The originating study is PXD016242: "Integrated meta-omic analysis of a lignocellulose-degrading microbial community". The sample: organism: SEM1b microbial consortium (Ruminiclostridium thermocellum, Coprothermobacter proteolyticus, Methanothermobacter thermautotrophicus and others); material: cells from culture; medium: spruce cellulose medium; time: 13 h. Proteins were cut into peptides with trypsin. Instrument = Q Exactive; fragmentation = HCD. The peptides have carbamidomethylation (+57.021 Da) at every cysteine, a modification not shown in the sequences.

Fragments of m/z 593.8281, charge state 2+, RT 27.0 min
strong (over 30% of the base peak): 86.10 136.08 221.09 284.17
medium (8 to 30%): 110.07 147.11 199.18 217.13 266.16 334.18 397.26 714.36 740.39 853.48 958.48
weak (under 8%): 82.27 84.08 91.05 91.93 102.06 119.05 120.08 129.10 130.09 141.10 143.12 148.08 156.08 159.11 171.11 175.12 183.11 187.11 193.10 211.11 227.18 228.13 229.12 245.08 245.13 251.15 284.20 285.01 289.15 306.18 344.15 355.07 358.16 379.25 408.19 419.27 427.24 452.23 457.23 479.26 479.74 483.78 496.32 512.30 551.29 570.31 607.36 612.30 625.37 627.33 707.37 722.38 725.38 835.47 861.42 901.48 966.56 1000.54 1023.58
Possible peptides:
1) YGLIDEVIHK: 99%
PTMs: none
Molecular formula: C55H87N13O16
Calculated mass: 1185.6394 Da
Bonds covered: 9 of 9
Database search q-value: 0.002
Protein match: ATP-dependent Clp protease proteolytic subunit (clpP, F4LVU6)
Protein positions: 183-192
Precursor neutral mass: 1185.642 Da
Cleavage: one end was not made by the enzyme
Order not fixed by the main ion series: none
Identified fragments: immonium L/I (86.10) | immonium Y (136.08) | b2 (221.09) | y2 (284.17) | y6 (740.39) | y7 (853.48) | b3 (334.18) | immonium H (110.07) | LI-CO internal (199.18) | y2-H2O (266.16) | y1 (147.11) | y3 (397.26) | y1-H2O (129.10) | y9 (1023.58) | y5 (625.37) | a2 (193.10) | IH internal (251.15) | DEV internal (344.15) | y1-NH3 (130.09) | GL-CO internal (143.12) | immonium K-NH3 (84.08) | IDEV internal (457.23) | y4 (496.32) | y7++ (427.24) | GL internal (171.11) | y6-H2O (722.38) | y8 (966.56) | y9++ (512.30) | DE internal (245.08) | LI internal (227.18) | IDE internal (358.16) | ID internal (229.12) | y8++ (483.78) | y7-H2O (835.47) | immonium E (102.06) | EVIH internal (479.26) | y5-H2O (607.36) | a3 (306.18) | y3-H2O (379.25) | GLI internal (284.20)